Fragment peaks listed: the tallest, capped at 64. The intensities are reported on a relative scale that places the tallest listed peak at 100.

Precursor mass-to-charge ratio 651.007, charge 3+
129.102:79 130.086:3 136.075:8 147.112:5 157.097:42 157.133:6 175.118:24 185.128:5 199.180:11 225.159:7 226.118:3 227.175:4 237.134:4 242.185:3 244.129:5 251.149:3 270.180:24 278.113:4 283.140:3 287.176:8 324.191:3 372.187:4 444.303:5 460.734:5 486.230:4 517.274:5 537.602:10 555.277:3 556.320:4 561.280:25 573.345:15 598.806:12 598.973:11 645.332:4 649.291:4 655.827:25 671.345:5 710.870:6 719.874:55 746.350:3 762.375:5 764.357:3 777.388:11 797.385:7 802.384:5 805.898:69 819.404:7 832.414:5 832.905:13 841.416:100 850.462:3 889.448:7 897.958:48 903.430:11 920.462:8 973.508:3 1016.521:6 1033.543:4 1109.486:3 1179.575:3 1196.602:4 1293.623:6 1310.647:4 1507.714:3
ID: (carb)-ILAGDKNYITMDELRR (prob. 99%)
PTMs: carbamylation on the N-terminus
Formula: C83H139N25O27S
Theoretical neutral mass: 1949.9993 Da
Backbone bonds with an ion: 13 of 15
Taxon: Homo sapiens
Observed mass: 1949.999 Da
Order not shown by the fragments: M11-D12, L14-R15
What each peak is:
129.102 79 a(1)
130.086 3 none
136.075 8 imm Y
147.112 5 none
157.097 42 b(1)
157.133 6 int LA-CO
175.118 24 y(1)
185.128 5 int LA
199.180 11 none
225.159 7 none
226.118 3 none
227.175 4 none
237.134 4 none
242.185 3 a(2)
244.129 5 int DK
251.149 3 none
270.180 24 b(2)
278.113 4 int NY
283.140 3 none
287.176 8 y(4)++
324.191 3 none
372.187 4 int AGDK
444.303 5 y(3)
460.734 5 y(7)++
486.230 4 none
517.274 5 y(8)++
537.602 10 y(13)+++
555.277 3 none
556.320 4 y(4)-NH3
561.280 25 y(14)+++
573.345 15 y(4)
598.806 12 y(9)++
598.973 11 y(15)+++
645.332 4 precursor-NH3+++
649.291 4 none
655.827 25 y(10)++
671.345 5 y(5)-NH3
710.870 6 y(11)-H2O++
719.874 55 y(11)++
746.350 3 none
762.375 5 none
764.357 3 none
777.388 11 y(12)++
797.385 7 y(13)-NH3++
802.384 5 y(6)-NH3
805.898 69 y(13)++
819.404 7 y(6)
832.414 5 y(14)-H2O++
832.905 13 y(14)-NH3++
841.416 100 y(14)++
850.462 3 none
889.448 7 y(15)-NH3++
897.958 48 y(15)++
903.430 11 y(7)-NH3
920.462 8 y(7)
973.508 3 none
1016.521 6 y(8)-NH3
1033.543 4 y(8)
1109.486 3 none
1179.575 3 y(9)-NH3
1196.602 4 y(9)
1293.623 6 y(10)-NH3
1310.647 4 y(10)
1507.714 3 b(13)

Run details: The biological material was derived from Homo sapiens. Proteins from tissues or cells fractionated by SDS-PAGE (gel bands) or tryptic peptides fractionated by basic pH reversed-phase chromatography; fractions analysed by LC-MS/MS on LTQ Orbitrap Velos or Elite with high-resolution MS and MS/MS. Sample conditions: clinical group: histologically normal; time: fetal; material: testis; extract: basic reversed-phase peptide fractionation; method: basic reversed-phase fractionation, LTQ Orbitrap Elite; fraction: 29. Digestion enzyme: trypsin. Fragmentation by HCD.